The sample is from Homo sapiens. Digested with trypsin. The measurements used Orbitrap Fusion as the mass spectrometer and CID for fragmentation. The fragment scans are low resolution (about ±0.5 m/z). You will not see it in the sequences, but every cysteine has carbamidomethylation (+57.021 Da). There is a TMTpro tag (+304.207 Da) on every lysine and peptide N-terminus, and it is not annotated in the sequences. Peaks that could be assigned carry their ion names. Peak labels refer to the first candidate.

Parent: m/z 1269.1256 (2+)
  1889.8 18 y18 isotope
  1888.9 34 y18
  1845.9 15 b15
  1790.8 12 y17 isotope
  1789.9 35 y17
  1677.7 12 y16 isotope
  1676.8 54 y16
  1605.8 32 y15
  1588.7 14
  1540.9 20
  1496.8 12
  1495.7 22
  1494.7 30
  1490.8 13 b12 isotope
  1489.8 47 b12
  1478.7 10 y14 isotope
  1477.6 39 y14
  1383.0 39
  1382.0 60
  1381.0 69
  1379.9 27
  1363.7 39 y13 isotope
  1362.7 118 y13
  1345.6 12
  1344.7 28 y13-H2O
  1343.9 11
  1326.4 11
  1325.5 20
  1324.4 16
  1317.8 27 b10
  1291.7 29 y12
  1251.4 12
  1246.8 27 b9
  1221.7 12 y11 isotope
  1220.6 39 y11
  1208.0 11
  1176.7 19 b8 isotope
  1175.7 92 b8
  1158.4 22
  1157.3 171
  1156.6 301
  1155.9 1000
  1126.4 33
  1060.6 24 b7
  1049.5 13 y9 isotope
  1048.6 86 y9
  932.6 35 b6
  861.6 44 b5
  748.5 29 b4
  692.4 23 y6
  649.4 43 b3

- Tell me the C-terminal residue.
  R, arginine.

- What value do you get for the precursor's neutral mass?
  From (m/z − 1.00728) × 2 we get 2536.237 Da.

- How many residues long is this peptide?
  Length: 21 residues.

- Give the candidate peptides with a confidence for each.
  1) TQDVLAQDAAGDNLEMMAPSR (secure, 99%)

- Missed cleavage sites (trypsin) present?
  No site was missed.

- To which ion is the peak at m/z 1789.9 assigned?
  m/z 1789.9 is assigned as y17, that is, the last 17 residues (LAQDAAGDNLEMMAPSR), charge 1+.

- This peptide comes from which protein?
  Centrosomal protein of 131 kDa (CEP131, Q9UPN4), residues 428 to 448.